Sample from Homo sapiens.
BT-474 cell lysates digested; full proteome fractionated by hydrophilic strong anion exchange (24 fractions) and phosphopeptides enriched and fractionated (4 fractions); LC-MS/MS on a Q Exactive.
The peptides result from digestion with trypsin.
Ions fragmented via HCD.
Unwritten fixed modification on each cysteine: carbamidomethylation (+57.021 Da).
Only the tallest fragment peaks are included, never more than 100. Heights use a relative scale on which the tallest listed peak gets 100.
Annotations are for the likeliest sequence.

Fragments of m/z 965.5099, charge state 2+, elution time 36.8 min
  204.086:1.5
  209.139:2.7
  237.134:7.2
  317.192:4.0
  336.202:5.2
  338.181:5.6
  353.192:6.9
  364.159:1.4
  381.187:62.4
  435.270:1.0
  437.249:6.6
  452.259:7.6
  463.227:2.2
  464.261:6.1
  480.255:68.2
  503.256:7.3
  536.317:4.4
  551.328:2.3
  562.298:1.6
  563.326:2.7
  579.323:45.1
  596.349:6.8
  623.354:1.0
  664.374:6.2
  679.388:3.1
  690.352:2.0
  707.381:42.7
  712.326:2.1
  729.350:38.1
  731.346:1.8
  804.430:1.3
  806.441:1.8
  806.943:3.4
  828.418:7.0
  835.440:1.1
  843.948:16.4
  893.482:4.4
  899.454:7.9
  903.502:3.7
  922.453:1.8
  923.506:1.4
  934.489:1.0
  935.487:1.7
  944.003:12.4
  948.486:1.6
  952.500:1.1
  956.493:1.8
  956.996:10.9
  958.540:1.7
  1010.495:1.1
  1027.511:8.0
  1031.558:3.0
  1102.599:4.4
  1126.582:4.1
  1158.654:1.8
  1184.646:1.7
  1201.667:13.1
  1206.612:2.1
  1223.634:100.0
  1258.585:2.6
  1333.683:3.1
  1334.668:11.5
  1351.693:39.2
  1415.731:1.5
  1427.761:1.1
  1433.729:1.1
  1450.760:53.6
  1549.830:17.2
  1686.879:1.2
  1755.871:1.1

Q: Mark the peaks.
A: {"y3": 317.192, "y5": 503.256, "y7": 729.350, "y8": 828.418, "y9": 899.454, "y10": 1027.511, "y11": 1126.582, "y12": 1223.634, "y13": 1351.693, "y14": 1450.760, "y15": 1549.830, "y16": 1686.879, "y16++": 843.948, "y17++": 893.482, "b3": 381.187, "b4": 480.255, "b5": 579.323, "b6": 707.381, "b7": 804.430, "b8": 903.502, "b9": 1031.558, "b10": 1102.599, "b11": 1201.667, "b13": 1427.761, "y7-NH3": 712.326, "y10-NH3": 1010.495, "y12-NH3": 1206.612, "y13-H2O": 1333.683, "y13-NH3": 1334.668, "y14-NH3": 1433.729, "y16-NH3++": 835.440, "b6-NH3": 690.352, "b11-NH3": 1184.646, "a3": 353.192, "a4": 452.259, "a5": 551.328, "a6": 679.388, "prec-H2O++": 956.493, "prec-NH3++": 956.996, "internal-VH-CO": 209.139, "internal-VH": 237.134, "internal-VHV": 336.202, "internal-VHVV": 435.270, "internal-HVVQ": 464.261}

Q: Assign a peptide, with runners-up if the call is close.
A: [Carbamyl]-TVHVVQPVQAVPEGEAAR (99%)